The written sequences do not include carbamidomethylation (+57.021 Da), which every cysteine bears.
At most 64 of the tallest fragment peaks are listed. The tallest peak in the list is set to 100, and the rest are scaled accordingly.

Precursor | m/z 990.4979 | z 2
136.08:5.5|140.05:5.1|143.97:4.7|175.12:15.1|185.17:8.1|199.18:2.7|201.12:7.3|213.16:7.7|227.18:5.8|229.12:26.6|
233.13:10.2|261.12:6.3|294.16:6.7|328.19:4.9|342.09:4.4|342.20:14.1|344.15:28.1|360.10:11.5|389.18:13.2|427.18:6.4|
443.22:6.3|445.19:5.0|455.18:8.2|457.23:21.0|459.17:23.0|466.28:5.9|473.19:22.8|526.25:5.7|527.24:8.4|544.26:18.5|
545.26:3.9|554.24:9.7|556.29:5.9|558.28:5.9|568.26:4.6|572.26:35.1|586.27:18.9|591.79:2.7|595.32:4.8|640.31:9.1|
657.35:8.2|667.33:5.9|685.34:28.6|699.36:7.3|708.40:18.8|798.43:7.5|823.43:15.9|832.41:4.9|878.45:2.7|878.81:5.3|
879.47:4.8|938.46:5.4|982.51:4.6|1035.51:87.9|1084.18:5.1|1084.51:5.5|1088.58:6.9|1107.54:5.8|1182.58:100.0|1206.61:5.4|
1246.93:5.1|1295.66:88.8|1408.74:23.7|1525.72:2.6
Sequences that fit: {"VEDDLIIFPDDIEYKR": "99%"}
Modified residues: none; Elemental formula: C90H138N20O30; Share of listed intensity explained: 75%; Organism: Nematostella vectensis; Neutral mass: 1978.981 Da; Stretches of unproven order: V1-E2, Y14-K15
Annotation:
Y immonium: 136.08
y1: 175.12
int(LI-28): 199.18
a2: 201.12
int(LI): 227.18
b2: 229.12
int(EDD-18): 342.09
int(DLI): 342.20
b3: 344.15
int(EDD): 360.10
int(DDLI): 457.23
b4: 459.17
y3: 466.28
int(EDDL): 473.19
a5: 544.26
b5-18: 554.24
b5: 572.26
y9^2: 591.79
y4: 595.32
a6: 657.35
b6-18: 667.33
b6: 685.34
y5: 708.40
b7: 798.43
y6: 823.43
y7: 938.46
y8: 1035.51
y9: 1182.58
y10: 1295.66
y11: 1408.74

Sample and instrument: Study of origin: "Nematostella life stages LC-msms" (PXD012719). The origin of the sample is Nematostella vectensis. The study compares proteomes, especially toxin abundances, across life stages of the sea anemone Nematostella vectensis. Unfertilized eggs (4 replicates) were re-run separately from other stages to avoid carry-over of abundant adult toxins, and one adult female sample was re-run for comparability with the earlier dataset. Enzyme used for proteolysis: trypsin. Fragmentation was carried out by HCD, with Q Exactive as the instrument.